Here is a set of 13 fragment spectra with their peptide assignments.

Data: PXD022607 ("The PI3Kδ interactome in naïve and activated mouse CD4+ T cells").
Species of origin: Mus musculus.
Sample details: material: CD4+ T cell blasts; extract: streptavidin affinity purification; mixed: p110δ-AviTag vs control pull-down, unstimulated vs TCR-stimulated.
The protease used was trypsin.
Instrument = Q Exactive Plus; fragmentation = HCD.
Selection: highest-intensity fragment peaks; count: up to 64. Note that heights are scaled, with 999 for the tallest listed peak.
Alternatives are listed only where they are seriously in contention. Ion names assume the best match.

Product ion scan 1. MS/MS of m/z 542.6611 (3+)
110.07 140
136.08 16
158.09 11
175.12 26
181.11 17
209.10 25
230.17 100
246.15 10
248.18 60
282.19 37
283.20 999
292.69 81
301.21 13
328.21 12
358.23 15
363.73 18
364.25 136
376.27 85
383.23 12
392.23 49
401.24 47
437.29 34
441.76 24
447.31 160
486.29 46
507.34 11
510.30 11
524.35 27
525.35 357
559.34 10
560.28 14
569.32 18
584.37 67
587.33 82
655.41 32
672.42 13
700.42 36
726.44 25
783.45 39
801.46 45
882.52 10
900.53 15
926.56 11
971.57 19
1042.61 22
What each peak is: 376.27 [y(1) +K(tmt)]; 447.31 [y(2) +A]; 584.37 [y(3) +H]; 292.69 [y(3)(2+)]; 655.41 [y(4) +A]; 328.21 [y(4)(2+)]; 726.44 [y(5) +A]; 363.73 [y(5)(2+)]; 926.56 [y(7) +TV]; 301.21 [b(1) +(tmt)-A]; 358.23 [b(2) +G]; 486.29 [b(3) +Q]; 587.33 [b(4) +T]; 700.42 [b(5) +I]; 801.46 [b(6) +T]; 900.53 [b(7) +V]; 971.57 [b(8) +A]; 1042.61 [b(9) +A]; 569.32 [b(4)-H2O]; 783.45 [b(6)-H2O]; 882.52 [b(7)-H2O]; 559.34 [a(4)]; 672.42 [a(5)]; 110.07 [imm H]; 230.17 [intact tag]
Call: (tmt)-AGQTITVAAHAK(tmt)
Assignment confidence: 0.99
PTMs: a TMT 6/10/11-plex tag on the N-terminus and a TMT 6/10/11-plex tag on K12
Calculated mass: 1624.9666 Da
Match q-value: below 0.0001

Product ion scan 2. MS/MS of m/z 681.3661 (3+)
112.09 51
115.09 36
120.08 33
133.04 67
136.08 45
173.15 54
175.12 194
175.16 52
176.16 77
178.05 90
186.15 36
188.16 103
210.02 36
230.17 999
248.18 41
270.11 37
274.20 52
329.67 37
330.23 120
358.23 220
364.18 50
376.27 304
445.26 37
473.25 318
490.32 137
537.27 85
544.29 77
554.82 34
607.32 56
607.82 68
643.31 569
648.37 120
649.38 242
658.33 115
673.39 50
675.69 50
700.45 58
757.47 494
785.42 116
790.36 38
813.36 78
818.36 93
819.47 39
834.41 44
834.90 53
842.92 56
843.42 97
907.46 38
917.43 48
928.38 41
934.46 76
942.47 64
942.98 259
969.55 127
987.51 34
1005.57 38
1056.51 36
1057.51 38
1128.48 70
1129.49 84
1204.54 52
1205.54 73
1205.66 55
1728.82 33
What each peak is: 376.27 [y(1) +K(tmt)]; 490.32 [y(2) +N]; 700.45 [y(4) +PL]; 757.47 [y(5) +G]; 969.55 [y(7) +PD]; 785.42 [y(12)(2+)]; 842.92 [y(13)(2+) +D]; 358.23 [b(1) +(tmt)-Q]; 473.25 [b(2) +D]; 544.29 [b(3) +A]; 658.33 [b(4) +N]; 818.36 [b(5) +C(cam)]; 917.43 [b(6) +V]; 537.27 [b(7)(2+) +R]; 643.31 [b(9)(2+) +PD]; 554.82 [y(8)-NH3(2+)]; 1056.51 [b(7)-NH3]; 330.23 [a(1)]; 445.26 [a(2)]; 790.36 [a(5)]; 675.69 [precursor-NH3(3+)]; 270.11 [internal-PDG]; 112.09 [imm R-NH3]; 133.04 [imm C(cam)]; 230.17 [intact tag]; 843.42 [y(13)(2+) iso1]; 1057.51 [b(7)-NH3 iso1]
Call: (tmt)-QDANC(cam)VRPDGPLNK(tmt)
Assignment confidence: 0.99
PTMs: a TMT 6/10/11-plex tag on the N-terminus, carbamidomethylation on C5 and a TMT 6/10/11-plex tag on K14
Calculated mass: 2041.0781 Da
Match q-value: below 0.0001

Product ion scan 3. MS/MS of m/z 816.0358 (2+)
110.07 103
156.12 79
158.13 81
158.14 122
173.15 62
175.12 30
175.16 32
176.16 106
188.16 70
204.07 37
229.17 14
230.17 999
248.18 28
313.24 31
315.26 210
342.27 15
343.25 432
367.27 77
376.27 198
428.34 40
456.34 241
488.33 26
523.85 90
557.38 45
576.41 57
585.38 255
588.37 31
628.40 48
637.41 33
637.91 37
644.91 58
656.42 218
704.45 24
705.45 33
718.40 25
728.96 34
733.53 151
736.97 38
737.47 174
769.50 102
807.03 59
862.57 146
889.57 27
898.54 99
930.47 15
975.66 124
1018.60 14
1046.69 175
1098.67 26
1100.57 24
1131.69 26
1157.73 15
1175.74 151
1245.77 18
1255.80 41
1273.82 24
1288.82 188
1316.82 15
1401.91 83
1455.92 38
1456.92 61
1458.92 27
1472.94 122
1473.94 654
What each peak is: 376.27 [y(1) +K(tmt)]; 733.53 [y(2) +K(tmt)]; 862.57 [y(3) +E]; 975.66 [y(4) +I]; 488.33 [y(4)(2+)]; 1046.69 [y(5) +A]; 523.85 [y(5)(2+)]; 1175.74 [y(6) +E]; 588.37 [y(6)(2+)]; 1288.82 [y(7) +L]; 644.91 [y(7)(2+)]; 343.25 [b(1) +(tmt)-L]; 456.34 [b(2) +L]; 585.38 [b(3) +E]; 656.42 [b(4) +A]; 769.50 [b(5) +I]; 898.54 [b(6) +E]; 1255.80 [b(7) +K(tmt)]; 628.40 [b(7)(2+)]; 1157.73 [y(6)-H2O]; 315.26 [a(1)]; 428.34 [a(2)]; 557.38 [a(3)]; 807.03 [precursor-H2O(2+)]; 230.17 [intact tag]
Call: (tmt)-LLEAIEK(tmt)K(tmt)
Assignment confidence: 0.99
PTMs: a TMT 6/10/11-plex tag on the N-terminus, a TMT 6/10/11-plex tag on K7 and a TMT 6/10/11-plex tag on K8
Calculated mass: 1630.0638 Da
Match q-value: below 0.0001

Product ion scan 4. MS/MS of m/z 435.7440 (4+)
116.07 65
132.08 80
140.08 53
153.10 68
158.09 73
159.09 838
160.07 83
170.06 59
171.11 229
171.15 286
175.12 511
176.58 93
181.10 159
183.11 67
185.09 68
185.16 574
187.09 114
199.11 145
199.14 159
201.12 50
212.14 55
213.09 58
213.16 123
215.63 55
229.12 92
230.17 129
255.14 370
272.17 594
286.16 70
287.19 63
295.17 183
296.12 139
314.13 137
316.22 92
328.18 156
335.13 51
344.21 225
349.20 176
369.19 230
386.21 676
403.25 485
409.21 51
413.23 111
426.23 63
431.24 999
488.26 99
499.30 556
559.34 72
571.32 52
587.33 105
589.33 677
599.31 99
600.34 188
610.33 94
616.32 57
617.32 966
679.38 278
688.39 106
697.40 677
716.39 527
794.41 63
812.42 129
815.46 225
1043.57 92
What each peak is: 175.12 [y(1) +R]; 272.17 [y(2) +P]; 386.21 [y(3) +N]; 499.30 [y(4) +I]; 600.34 [y(5) +T]; 697.40 [y(6) +P]; 349.20 [y(6)(2+)]; 812.42 [y(7) +D]; 328.18 [y(11)(4+)]; 287.19 [b(1) +(tmt)-G]; 344.21 [b(2) +G]; 431.24 [b(3) +S]; 617.32 [b(4) +W]; 716.39 [b(5) +V]; 815.46 [b(6) +V]; 1043.57 [b(8) +ID]; 158.09 [y(1)-NH3]; 255.14 [y(2)-NH3]; 369.19 [y(3)-NH3]; 679.38 [y(6)-H2O]; 794.41 [y(7)-H2O]; 413.23 [b(3)-H2O]; 599.31 [b(4)-H2O]; 316.22 [a(2)]; 403.25 [a(3)]; 589.33 [a(4)]; 688.39 [a(5)]; 171.11 [internal-PT-CO]; 171.15 [internal-VV-CO]; 181.10 [internal-PT-H2O]; 185.09 [internal-DP-CO]; 185.16 [internal-VI-CO]; 199.11 [internal-PT]; 199.14 [internal-VV]; 201.12 [internal-ID-CO]; 213.09 [internal-DP]; 213.16 [internal-VI]; 229.12 [internal-ID]; 296.12 [internal-DPT-H2O]; 314.13 [internal-DPT]; 426.23 [internal-PTIN]; 159.09 [imm W]; 230.17 [intact tag]
Call: (tmt)-GGSWVVIDPTINPR
Assignment confidence: 0.99
PTMs: a TMT 6/10/11-plex tag on the N-terminus
Calculated mass: 1738.9569 Da
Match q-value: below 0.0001

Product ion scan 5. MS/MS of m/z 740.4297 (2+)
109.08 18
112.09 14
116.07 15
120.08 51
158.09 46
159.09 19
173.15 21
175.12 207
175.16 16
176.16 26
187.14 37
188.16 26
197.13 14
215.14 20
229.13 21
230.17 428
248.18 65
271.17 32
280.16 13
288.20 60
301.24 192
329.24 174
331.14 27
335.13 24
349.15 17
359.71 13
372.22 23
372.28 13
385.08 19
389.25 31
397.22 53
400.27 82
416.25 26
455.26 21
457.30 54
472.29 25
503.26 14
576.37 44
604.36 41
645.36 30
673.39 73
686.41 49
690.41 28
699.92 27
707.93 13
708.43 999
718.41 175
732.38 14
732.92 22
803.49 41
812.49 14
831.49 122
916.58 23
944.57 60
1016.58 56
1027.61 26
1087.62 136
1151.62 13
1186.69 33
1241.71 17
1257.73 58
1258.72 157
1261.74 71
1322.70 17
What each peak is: 175.12 [y(1) +R]; 288.20 [y(2) +L]; 389.25 [y(3) +T]; 1151.62 [y(10)]; 329.24 [b(1) +(tmt)-V]; 400.27 [b(2) +A]; 457.30 [b(3) +G]; 604.36 [b(4) +F]; 718.41 [b(5) +N]; 831.49 [b(6) +L]; 944.57 [b(7) +L]; 158.09 [y(1)-NH3]; 271.17 [y(2)-NH3]; 372.22 [y(3)-NH3]; 472.29 [y(4)-CH4SO]; 812.49 [y(7)-CH4SO]; 1016.58 [y(9)-CH4SO]; 1087.62 [y(10)-CH4SO]; 1027.61 [b(8)-CH4SO]; 301.24 [a(1)]; 372.28 [a(2)]; 576.37 [a(4)]; 690.41 [a(5)]; 803.49 [a(6)]; 916.58 [a(7)]; 708.43 [precursor-CH4SO(2+)]; 112.09 [imm R-NH3]; 120.08 [imm F]; 230.17 [intact tag]
Call: (tmt)-VAGFNLLM(ox)TLR
Assignment confidence: 0.99
PTMs: a TMT 6/10/11-plex tag on the N-terminus and oxidation on M8
Calculated mass: 1478.8482 Da
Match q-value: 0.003

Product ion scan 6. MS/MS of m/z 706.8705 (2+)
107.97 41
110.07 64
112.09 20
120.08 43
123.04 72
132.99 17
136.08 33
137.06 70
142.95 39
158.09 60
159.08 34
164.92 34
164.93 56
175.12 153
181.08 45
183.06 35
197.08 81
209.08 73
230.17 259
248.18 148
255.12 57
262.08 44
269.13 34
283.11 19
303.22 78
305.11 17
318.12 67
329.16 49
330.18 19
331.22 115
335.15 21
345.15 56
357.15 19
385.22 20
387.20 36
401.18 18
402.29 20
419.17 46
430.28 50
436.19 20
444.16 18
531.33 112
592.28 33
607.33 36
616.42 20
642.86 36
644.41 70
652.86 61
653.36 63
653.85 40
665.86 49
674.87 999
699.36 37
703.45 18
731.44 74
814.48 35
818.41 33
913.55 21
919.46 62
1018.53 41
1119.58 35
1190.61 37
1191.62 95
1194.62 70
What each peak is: 175.12 [y(1) +R]; 335.15 [y(2) +C(cam)]; 436.19 [y(3) +T]; 331.22 [b(1) +(tmt)-T]; 430.28 [b(2) +V]; 531.33 [b(3) +T]; 644.41 [b(4) +I]; 731.44 [b(5) +S]; 158.09 [y(1)-NH3]; 318.12 [y(2)-NH3]; 419.17 [y(3)-NH3]; 818.41 [y(7)-CH4SO]; 919.46 [y(8)-CH4SO]; 1018.53 [y(9)-CH4SO]; 814.48 [b(6)-CH4SO]; 913.55 [b(7)-CH4SO]; 303.22 [a(1)]; 402.29 [a(2)]; 616.42 [a(4)]; 703.45 [a(5)]; 674.87 [precursor-CH4SO(2+)]; 112.09 [imm R-NH3]; 230.17 [intact tag]
Call: (tmt)-TVTISM(ox)VTC(cam)R
Assignment confidence: 0.99
PTMs: a TMT 6/10/11-plex tag on the N-terminus, oxidation on M6 and carbamidomethylation on C9
Calculated mass: 1411.7366 Da
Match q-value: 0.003

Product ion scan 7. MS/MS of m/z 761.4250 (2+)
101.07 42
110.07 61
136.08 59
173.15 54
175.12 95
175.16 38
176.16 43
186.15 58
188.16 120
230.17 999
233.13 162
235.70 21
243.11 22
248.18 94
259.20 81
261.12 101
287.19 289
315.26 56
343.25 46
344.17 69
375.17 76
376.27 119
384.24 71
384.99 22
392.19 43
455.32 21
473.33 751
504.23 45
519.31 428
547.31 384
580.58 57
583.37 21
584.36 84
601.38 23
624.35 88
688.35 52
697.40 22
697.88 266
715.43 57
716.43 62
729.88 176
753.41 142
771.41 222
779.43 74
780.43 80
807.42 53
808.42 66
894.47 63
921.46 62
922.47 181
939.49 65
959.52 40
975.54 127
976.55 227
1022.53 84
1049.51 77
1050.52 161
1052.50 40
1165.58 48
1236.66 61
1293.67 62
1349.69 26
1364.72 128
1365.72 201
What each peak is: 376.27 [y(1) +K(tmt)]; 473.33 [y(2) +P]; 601.38 [y(3) +Q]; 715.43 [y(4) +N]; 975.54 [y(6) +PY]; 287.19 [b(1) +(tmt)-G]; 384.24 [b(2) +P]; 547.31 [b(3) +Y]; 807.42 [b(5) +PY]; 921.46 [b(6) +N]; 1049.51 [b(7) +Q]; 455.32 [y(2)-H2O]; 583.37 [y(3)-H2O]; 584.36 [y(3)-NH3]; 259.20 [a(1)]; 519.31 [a(3)]; 779.43 [a(5)]; 375.17 [internal-PYN]; 101.07 [imm Q]; 136.08 [imm Y]; 230.17 [intact tag]
Call: (tmt)-GPYPYNQPK(tmt)
Assignment confidence: 0.99
PTMs: a TMT 6/10/11-plex tag on the N-terminus and a TMT 6/10/11-plex tag on K9
Calculated mass: 1520.8393 Da
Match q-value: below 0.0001

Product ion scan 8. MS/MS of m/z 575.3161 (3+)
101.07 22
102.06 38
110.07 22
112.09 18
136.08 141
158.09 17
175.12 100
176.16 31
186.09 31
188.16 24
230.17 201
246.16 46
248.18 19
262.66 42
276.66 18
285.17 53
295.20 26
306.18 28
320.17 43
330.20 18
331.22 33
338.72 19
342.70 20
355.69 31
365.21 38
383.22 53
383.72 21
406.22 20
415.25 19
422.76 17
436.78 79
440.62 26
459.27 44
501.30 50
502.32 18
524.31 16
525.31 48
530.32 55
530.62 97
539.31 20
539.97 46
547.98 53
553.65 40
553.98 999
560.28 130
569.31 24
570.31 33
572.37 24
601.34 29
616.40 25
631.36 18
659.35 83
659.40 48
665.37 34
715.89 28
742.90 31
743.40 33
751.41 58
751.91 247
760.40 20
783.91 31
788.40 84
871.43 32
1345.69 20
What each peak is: 175.12 [y(1) +R]; 295.20 [y(3)(2+) +GK(tmt)]; 338.72 [y(4)(2+) +S]; 331.22 [b(1) +(tmt)-T]; 459.27 [b(2) +Q]; 530.32 [b(3) +A]; 659.35 [b(4) +E]; 788.40 [b(5) +E]; 158.09 [y(1)-NH3]; 572.37 [y(3)-NH3]; 659.40 [y(4)-NH3]; 330.20 [y(4)-NH3(2+)]; 871.43 [b(6)-CH4SO]; 502.32 [a(3)]; 631.36 [a(4)]; 760.40 [a(5)]; 553.98 [precursor-CH4SO(3+)]; 569.31 [precursor-H2O(3+)]; 101.07 [imm Q]; 102.06 [imm E]; 112.09 [imm R-NH3]; 230.17 [intact tag]
Call: (tmt)-TQAEEM(ox)LSGK(tmt)R
Assignment confidence: 0.99
PTMs: a TMT 6/10/11-plex tag on the N-terminus, oxidation on M6 and a TMT 6/10/11-plex tag on K10
Calculated mass: 1722.9340 Da
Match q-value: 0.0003

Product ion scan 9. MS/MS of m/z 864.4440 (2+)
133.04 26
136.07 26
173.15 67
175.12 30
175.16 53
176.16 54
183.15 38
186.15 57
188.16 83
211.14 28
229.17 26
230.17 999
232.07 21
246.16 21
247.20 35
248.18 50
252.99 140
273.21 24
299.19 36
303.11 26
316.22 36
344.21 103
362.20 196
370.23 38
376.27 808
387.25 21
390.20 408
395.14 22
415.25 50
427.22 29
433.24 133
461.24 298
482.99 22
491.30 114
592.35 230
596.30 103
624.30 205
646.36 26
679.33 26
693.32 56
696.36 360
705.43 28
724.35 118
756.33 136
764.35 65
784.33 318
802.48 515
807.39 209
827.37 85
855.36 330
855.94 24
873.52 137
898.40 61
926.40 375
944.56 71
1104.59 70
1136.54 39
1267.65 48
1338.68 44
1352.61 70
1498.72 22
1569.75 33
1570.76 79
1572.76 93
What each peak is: 376.27 [y(1) +K(tmt)]; 491.30 [y(2) +D]; 592.35 [y(3) +T]; 705.43 [y(4) +I]; 802.48 [y(5) +P]; 873.52 [y(6) +A]; 944.56 [y(7) +A]; 1104.59 [y(8) +C(cam)]; 1267.65 [y(9) +Y]; 1338.68 [y(10) +A]; 390.20 [b(1) +(tmt)-C(cam)]; 461.24 [b(2) +A]; 624.30 [b(3) +Y]; 784.33 [b(4) +C(cam)]; 855.36 [b(5) +A]; 926.40 [b(6) +A]; 1136.54 [b(8) +PI]; 1352.61 [b(10) +TD]; 362.20 [a(1)]; 433.24 [a(2)]; 596.30 [a(3)]; 756.33 [a(4)]; 827.37 [a(5)]; 898.40 [a(6)]; 183.15 [internal-PI-CO]; 211.14 [internal-PI]; 232.07 [internal-C(cam)A]; 303.11 [internal-C(cam)AA]; 395.14 [internal-AYC(cam)]; 427.22 [internal-PITD]; 133.04 [imm C(cam)]; 136.07 [imm Y]; 230.17 [intact tag]
Call: (tmt)-C(cam)AYC(cam)AAPITDK(tmt)
Assignment confidence: 0.99
PTMs: a TMT 6/10/11-plex tag on the N-terminus, carbamidomethylation on C1, carbamidomethylation on C4 and a TMT 6/10/11-plex tag on K11
Calculated mass: 1726.8788 Da
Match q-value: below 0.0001

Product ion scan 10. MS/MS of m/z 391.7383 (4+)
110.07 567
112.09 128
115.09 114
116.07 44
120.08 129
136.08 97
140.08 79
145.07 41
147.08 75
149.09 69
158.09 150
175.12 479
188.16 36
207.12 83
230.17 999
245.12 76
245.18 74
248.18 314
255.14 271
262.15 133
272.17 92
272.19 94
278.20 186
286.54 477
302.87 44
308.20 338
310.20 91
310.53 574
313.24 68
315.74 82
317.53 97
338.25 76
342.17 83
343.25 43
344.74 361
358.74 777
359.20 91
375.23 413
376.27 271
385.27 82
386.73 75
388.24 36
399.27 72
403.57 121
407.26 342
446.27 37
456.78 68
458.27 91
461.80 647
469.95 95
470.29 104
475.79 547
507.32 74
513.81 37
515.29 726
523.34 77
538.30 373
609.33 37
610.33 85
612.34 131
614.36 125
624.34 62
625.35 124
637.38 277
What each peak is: 175.12 [y(1) +R]; 272.17 [y(2) +P]; 359.20 [y(3) +S]; 458.27 [y(4) +V]; 515.29 [y(5) +G]; 614.36 [y(6) +V]; 358.74 [b(2)(2+) +(tmt)-EK(tmt)]; 407.26 [b(3)(2+) +P]; 475.79 [b(4)(2+) +H]; 317.53 [b(4)(3+)]; 158.09 [y(1)-NH3]; 255.14 [y(2)-NH3]; 342.17 [y(3)-NH3]; 110.07 [imm H]; 112.09 [imm R-NH3]; 230.17 [intact tag]
Call: (tmt)-EK(tmt)PHVGVSPR
Assignment confidence: 0.99
PTMs: a TMT 6/10/11-plex tag on the N-terminus and a TMT 6/10/11-plex tag on K2
Calculated mass: 1562.9299 Da
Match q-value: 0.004

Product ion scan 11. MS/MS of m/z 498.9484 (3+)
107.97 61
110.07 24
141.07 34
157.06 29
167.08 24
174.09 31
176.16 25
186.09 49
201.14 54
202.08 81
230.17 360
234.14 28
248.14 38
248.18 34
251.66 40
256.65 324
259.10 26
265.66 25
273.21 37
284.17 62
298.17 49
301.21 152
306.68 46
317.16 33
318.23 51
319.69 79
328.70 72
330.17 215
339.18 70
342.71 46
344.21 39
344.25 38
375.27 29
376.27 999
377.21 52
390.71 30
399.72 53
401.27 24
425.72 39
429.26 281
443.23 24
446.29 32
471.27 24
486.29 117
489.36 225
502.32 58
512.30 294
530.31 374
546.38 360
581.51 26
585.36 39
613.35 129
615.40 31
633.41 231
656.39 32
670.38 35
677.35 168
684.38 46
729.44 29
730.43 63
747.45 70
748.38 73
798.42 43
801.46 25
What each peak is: 376.27 [y(1) +K(tmt)]; 489.36 [y(2) +I]; 546.38 [y(3) +G]; 633.41 [y(4) +S]; 747.45 [y(5) +N]; 301.21 [b(1) +(tmt)-A]; 429.26 [b(2) +Q]; 530.31 [b(3) +T]; 677.35 [b(4) +M(ox)]; 748.38 [b(5) +A]; 615.40 [y(4)-H2O]; 729.44 [y(5)-H2O]; 730.43 [y(5)-NH3]; 801.46 [y(6)-NH3]; 512.30 [b(3)-H2O]; 613.35 [b(4)-CH4SO]; 684.38 [b(5)-CH4SO]; 273.21 [a(1)]; 401.27 [a(2)]; 502.32 [a(3)]; 174.09 [internal-NS-CO]; 186.09 [internal-AN]; 202.08 [internal-NS]; 259.10 [internal-NSG]; 230.17 [intact tag]
Call: (tmt)-AQTM(ox)ANSGIK(tmt)
Assignment confidence: 0.99
PTMs: a TMT 6/10/11-plex tag on the N-terminus, oxidation on M4 and a TMT 6/10/11-plex tag on K10
Calculated mass: 1493.8278 Da
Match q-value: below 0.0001

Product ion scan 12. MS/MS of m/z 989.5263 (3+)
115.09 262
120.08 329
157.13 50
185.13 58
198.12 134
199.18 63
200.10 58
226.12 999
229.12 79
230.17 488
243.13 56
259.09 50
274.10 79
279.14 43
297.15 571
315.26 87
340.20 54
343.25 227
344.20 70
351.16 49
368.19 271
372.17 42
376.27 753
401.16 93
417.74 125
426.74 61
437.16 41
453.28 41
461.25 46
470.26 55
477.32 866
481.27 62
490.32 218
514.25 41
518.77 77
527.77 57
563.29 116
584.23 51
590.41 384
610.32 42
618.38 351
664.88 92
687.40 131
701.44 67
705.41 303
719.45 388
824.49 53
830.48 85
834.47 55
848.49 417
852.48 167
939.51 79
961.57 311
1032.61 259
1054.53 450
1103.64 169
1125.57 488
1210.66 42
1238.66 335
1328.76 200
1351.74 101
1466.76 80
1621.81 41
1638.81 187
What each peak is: 376.27 [y(1) +K(tmt)]; 477.32 [y(2) +T]; 590.41 [y(3) +L]; 719.45 [y(4) +E]; 848.49 [y(5) +E]; 961.57 [y(6) +L]; 1032.61 [y(7) +A]; 1103.64 [y(8) +A]; 1328.76 [y(10) +PQ]; 664.88 [y(10)(2+)]; 343.25 [b(1) +(tmt)-L]; 490.32 [b(2) +F]; 618.38 [b(3) +Q]; 705.41 [b(4) +S]; 852.48 [b(5) +F]; 939.51 [b(6) +S]; 1054.53 [b(7) +D]; 1125.57 [b(8) +A]; 1238.66 [b(9) +L]; 1351.74 [b(10) +I]; 1466.76 [b(11) +D]; 1638.81 [b(13) +GD]; 701.44 [y(4)-H2O]; 830.48 [y(5)-H2O]; 687.40 [b(4)-H2O]; 834.47 [b(5)-H2O]; 315.26 [a(1)]; 824.49 [a(5)]; 1210.66 [a(9)]; 157.13 [internal-AL-CO]; 185.13 [internal-AL]; 198.12 [internal-PQ-CO]; 200.10 [internal-QA]; 226.12 [internal-PQ]; 229.12 [internal-ID]; 243.13 [internal-LE]; 259.09 [internal-EE]; 274.10 [internal-SDA]; 297.15 [internal-PQA]; 368.19 [internal-PQAA]; 372.17 [internal-LEE]; 401.16 [internal-IDGD]; 437.16 [internal-SFSD]; 481.27 [internal-PQAAL]; 610.32 [internal-PQAALE]; 120.08 [imm F]; 230.17 [intact tag]
Call: (tmt)-LFQSFSDALIDGDPQAALEELTK(tmt)
Assignment confidence: 0.99
PTMs: a TMT 6/10/11-plex tag on the N-terminus and a TMT 6/10/11-plex tag on K23
Calculated mass: 2965.5690 Da
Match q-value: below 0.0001

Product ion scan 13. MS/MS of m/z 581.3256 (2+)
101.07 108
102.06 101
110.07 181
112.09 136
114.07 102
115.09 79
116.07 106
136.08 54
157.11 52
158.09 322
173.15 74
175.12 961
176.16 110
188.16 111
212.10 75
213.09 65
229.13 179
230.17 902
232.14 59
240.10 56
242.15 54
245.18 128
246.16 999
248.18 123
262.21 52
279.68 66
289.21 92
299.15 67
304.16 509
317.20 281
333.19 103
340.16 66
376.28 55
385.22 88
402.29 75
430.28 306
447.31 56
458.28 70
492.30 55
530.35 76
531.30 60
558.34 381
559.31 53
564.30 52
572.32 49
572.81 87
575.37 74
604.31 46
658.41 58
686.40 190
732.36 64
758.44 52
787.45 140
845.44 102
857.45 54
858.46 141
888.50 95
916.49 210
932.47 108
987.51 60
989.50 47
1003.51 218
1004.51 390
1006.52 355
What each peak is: 175.12 [y(1) +R]; 246.16 [y(2) +A]; 604.31 [y(5) +QTE]; 732.36 [y(6) +Q]; 845.44 [y(7) +L]; 317.20 [b(1) +(tmt)-S]; 430.28 [b(2) +L]; 558.34 [b(3) +Q]; 686.40 [b(4) +Q]; 787.45 [b(5) +T]; 916.49 [b(6) +E]; 157.11 [y(1)-H2O]; 158.09 [y(1)-NH3]; 229.13 [y(2)-NH3]; 289.21 [a(1)]; 402.29 [a(2)]; 530.35 [a(3)]; 658.41 [a(4)]; 888.50 [a(6)]; 572.32 [precursor-H2O(2+)]; 572.81 [precursor-NH3(2+)]; 242.15 [internal-LQ]; 101.07 [imm Q]; 102.06 [imm E]; 112.09 [imm R-NH3]; 230.17 [intact tag]
Call: (tmt)-SLQQTEAR
Assignment confidence: 0.99
PTMs: a TMT 6/10/11-plex tag on the N-terminus
Calculated mass: 1160.6352 Da
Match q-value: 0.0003